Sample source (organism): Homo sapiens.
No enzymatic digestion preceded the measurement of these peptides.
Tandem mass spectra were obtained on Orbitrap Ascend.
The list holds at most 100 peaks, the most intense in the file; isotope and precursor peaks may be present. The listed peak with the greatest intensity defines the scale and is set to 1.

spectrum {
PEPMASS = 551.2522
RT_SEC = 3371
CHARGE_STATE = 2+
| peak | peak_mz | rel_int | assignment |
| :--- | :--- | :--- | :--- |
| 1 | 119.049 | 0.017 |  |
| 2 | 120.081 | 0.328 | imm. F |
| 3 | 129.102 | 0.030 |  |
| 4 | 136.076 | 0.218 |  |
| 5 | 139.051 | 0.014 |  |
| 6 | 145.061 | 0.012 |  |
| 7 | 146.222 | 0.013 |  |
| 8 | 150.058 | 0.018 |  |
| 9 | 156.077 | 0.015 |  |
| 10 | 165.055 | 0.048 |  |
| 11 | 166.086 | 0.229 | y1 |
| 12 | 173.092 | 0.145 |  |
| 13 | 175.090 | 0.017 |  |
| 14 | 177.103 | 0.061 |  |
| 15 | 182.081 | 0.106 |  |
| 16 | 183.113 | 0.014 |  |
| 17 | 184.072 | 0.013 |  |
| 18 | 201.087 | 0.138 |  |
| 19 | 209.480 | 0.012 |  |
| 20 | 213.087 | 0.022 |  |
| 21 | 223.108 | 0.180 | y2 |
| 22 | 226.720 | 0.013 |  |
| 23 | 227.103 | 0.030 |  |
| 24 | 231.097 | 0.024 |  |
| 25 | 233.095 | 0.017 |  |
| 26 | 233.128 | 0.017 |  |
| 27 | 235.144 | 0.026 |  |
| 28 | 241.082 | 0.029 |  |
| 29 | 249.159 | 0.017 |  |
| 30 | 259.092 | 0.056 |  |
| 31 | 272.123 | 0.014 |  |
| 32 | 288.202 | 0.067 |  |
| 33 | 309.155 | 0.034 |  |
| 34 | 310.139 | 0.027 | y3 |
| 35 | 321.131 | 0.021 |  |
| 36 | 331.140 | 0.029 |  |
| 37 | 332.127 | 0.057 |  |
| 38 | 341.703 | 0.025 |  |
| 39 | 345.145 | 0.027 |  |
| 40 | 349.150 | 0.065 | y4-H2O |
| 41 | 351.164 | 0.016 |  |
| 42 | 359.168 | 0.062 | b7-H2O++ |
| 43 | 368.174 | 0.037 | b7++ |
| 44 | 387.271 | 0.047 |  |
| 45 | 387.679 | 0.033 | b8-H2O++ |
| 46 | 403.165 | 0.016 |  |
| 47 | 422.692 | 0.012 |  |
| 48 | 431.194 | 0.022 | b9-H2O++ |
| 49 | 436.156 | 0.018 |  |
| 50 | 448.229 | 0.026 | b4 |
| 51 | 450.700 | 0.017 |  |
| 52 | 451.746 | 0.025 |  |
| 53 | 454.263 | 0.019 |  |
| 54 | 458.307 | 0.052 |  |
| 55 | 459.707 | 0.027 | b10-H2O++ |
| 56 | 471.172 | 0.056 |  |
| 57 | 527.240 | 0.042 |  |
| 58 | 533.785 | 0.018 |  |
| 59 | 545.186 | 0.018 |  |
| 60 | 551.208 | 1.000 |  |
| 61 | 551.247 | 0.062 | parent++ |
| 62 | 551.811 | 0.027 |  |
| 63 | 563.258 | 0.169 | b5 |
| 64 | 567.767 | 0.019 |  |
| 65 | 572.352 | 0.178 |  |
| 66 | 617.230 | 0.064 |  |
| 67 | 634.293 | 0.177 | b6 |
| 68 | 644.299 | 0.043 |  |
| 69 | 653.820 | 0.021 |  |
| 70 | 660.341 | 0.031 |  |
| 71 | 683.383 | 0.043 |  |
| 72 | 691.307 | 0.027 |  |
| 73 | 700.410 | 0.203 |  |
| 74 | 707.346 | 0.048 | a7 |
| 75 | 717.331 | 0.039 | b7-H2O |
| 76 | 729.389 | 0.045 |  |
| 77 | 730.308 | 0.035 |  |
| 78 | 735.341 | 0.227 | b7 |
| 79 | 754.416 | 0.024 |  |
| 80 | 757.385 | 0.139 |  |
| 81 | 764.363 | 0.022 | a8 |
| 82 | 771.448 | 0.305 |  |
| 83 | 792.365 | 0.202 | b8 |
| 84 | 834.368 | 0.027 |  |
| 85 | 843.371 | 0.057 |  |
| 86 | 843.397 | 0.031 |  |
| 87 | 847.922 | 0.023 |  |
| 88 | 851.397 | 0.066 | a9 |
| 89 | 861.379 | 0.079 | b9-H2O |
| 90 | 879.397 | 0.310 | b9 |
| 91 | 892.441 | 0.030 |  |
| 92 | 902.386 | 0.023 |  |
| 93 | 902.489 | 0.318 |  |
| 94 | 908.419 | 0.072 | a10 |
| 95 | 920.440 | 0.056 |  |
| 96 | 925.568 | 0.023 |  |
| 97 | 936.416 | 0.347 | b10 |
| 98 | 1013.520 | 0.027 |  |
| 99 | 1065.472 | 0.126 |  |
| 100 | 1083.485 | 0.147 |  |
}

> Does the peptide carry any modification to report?
No modification to report.

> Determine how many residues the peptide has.
11 residues long.

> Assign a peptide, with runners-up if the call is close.
RGSFDATGSGF (confidence 0.99)
Probable second peptide in the scan: AEMAQNAVRL (2+), giving b2 201.087, y2 288.202, b3 332.127, y3 387.271, b4 403.165, y4 458.307, y5 572.352, y6 700.410, y7 771.448, y8 902.489